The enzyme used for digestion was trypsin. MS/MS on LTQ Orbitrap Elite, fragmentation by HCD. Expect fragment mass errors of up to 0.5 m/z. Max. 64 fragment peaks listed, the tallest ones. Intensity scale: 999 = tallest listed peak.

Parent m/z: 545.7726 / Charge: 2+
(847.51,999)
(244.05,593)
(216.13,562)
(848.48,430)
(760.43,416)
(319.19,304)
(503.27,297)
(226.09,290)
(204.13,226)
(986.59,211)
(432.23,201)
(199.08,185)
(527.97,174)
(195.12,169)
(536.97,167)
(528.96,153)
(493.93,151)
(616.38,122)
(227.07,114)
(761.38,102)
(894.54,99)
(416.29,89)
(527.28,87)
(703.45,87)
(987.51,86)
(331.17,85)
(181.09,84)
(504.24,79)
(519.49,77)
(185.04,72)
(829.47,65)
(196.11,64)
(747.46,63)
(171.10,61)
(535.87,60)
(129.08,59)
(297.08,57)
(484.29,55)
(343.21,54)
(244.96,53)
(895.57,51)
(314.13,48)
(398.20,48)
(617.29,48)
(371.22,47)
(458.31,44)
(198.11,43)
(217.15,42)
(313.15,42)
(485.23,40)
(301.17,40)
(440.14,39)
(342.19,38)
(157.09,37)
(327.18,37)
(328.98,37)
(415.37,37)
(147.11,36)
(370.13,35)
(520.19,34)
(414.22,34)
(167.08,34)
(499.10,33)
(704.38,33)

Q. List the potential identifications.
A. NESGSIAIDGK, very strong

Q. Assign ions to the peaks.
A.
ion	m/z
y_9	847.51
b_2	244.05
a_2	216.13
y_9 M+1	848.48
y_8	760.43
y_3	319.19
y_5	503.27
b_2-H2O	226.09
y_2	204.13
y_4	432.23
precursor-H2O++	536.97
y_6	616.38
y_8 M+1	761.38
y_7	703.45
b_3	331.17
y_5 M+1	504.24
y_9-H2O	829.47
y_1-H2O	129.08
b_3-NH3	314.13
y_6 M+1	617.29
b_4-NH3	371.22
b_3-H2O	313.15
y_3-H2O	301.17
y_1	147.11
b_4-H2O	370.13
y_4-H2O	414.22
y_7 M+1	704.38